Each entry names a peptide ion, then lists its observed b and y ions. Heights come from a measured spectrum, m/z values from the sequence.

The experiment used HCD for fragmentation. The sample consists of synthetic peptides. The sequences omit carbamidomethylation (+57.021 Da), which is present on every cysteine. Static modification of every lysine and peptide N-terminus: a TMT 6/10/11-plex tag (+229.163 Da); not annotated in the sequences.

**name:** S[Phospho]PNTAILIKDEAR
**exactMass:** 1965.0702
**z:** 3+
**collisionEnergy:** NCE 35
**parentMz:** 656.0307
#1 175.119	160 = y1
#2 246.156	310 = y2
#3 375.199	210 = y3
#4 397.169	240 = b1
#5 424.245	10 = y5^2
#6 480.787	20 = y6^2
#7 490.226	30 = y4
#8 537.329	40 = y7^2
#9 593.871	30 = y8^2
#10 608.264	20 = b3
#11 629.390	1000 = y9^2
#12 679.914	30 = y10^2
#13 736.935	20 = y11^2
#14 785.462	250 = y12^2
#15 796.447	80 = b10^2
#16 847.484	80 = y5
#17 860.968	30 = b11^2
#18 893.433	20 = b6
#19 896.487	40 = b12^2
#20 960.568	20 = y6
#21 1073.652	20 = y7
#22 1186.736	10 = y8
$$$$

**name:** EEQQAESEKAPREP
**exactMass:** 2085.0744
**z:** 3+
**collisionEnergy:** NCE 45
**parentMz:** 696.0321
#1 116.071	310 = y1
#2 359.213	780 = b1
#3 401.214	160 = y3
#4 463.785	200 = y6^2
#5 488.255	1000 = b2
#6 498.267	660 = y4
#7 569.304	360 = y5
#8 571.822	220 = y8^2
#9 616.314	850 = b3
#10 671.862	60 = y10^2
#11 735.891	60 = y11^2
#12 744.373	690 = b4
#13 759.396	280 = b9^2
#14 799.920	60 = y12^2
#15 815.410	350 = b5
#16 843.441	90 = b11^2
#17 864.442	100 = y13^2
#18 926.562	60 = y6
#19 944.452	250 = b6
#20 1031.484	90 = b7
#21 1055.605	60 = y7
#22 1142.637	140 = y8
#23 1160.527	190 = b8
#24 1271.679	120 = y9
#25 1342.716	130 = y10
$$$$

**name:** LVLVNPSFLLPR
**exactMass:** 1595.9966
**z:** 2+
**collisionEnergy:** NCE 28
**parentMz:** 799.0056
#1 175.119	50 = y1
#2 272.172	270 = y2
#3 343.254	1000 = b1
#4 385.256	70 = y3
#5 442.323	840 = b2
#6 498.340	60 = y4
#7 555.407	650 = b3
#8 654.475	580 = b4
#9 768.518	560 = b5
#10 829.493	590 = y7
#11 943.536	580 = y8
#12 952.603	60 = b7
#13 1042.604	440 = y9
#14 1099.671	50 = b8
#15 1155.688	580 = y10
#16 1212.755	130 = b9
#17 1254.757	640 = y11
#18 1325.839	170 = b10
$$$$

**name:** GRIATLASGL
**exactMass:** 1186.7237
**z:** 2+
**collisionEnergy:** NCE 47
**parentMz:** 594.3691
#1 132.102	1000 = y1
#2 189.123	948 = y2
#3 276.155	169 = y3
#4 287.192	91 = b1
#5 364.734	766 = b5^2
#6 421.276	493 = b6^2
#7 443.293	468 = b2
#8 456.795	312 = b7^2
#9 500.311	117 = b8^2
#10 528.822	78 = b9^2
#11 627.414	117 = b4
#12 728.462	377 = b5
#13 841.546	208 = b6
#14 912.583	78 = b7
#15 999.615	26 = b8
$$$$

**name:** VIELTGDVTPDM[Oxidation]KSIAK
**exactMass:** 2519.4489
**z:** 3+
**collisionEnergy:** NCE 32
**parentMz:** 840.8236
#1 329.239	775 = b1
#2 376.276	245 = y1
#3 442.323	388 = b2
#4 447.313	235 = y2
#5 502.847	133 = y5^2
#6 560.397	92 = y3
#7 571.365	500 = b3
#8 576.365	1000 = y6^2
#9 647.429	194 = y4
#10 682.405	612 = y8^2
#11 684.449	377 = b4
#12 732.928	163 = y9^2
#13 782.463	347 = y10^2
#14 785.497	235 = b5
#15 839.976	61 = y11^2
#16 842.518	71 = b6
#17 868.487	143 = y12^2
#18 919.011	184 = y13^2
#19 937.521	31 = b13^2
#20 957.545	490 = b7
#21 975.553	153 = y14^2
#22 981.037	20 = b14^2
#23 1037.579	61 = b15^2
#24 1040.074	82 = y15^2
#25 1056.614	184 = b8
#26 1073.098	41 = b16^2
#27 1096.616	163 = y16^2
#28 1157.661	194 = b9
#29 1363.802	61 = y8
#30 1369.741	173 = b11
$$$$